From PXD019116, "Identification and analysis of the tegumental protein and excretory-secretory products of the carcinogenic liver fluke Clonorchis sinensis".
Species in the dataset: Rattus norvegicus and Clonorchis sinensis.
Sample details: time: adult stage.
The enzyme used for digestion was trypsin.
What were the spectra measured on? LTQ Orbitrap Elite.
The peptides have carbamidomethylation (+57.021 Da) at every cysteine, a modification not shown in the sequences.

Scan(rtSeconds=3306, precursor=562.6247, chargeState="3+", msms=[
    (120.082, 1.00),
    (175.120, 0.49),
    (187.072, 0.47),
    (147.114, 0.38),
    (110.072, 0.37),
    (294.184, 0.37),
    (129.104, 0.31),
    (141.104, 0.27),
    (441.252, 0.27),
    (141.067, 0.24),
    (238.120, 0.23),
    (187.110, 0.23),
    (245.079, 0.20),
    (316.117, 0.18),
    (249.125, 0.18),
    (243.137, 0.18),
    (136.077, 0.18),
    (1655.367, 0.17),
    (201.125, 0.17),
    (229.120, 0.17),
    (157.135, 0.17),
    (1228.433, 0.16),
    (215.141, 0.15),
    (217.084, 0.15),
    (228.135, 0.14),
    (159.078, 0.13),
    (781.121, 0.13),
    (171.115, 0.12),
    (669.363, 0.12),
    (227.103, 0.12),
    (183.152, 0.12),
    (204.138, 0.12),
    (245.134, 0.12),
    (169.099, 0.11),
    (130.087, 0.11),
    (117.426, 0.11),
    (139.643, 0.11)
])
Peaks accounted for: 120.082 -> immonium F, 129.104 -> y1-H2O+, 130.087 -> y1-NH3+, 147.114 -> y1+, 159.078 -> a2+, 187.072 -> b2+, 294.184 -> y2+, 316.117 -> b3+, 441.252 -> y3+, 669.363 -> y5+
Putative peptide: ADELSFPASVVEFFK (confidence 0.90)
Monoisotopic mass: 1684.8348 Da
Error: +10.3 ppm
Share of listed intensity explained: 40%
Backbone bonds with an ion: 6 of 14
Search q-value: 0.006
Protein: Pyruvate carboxylase (CSKR_100146, A0A8T1LZE6)
Location: 942-956
Neutral mass: 1684.852 Da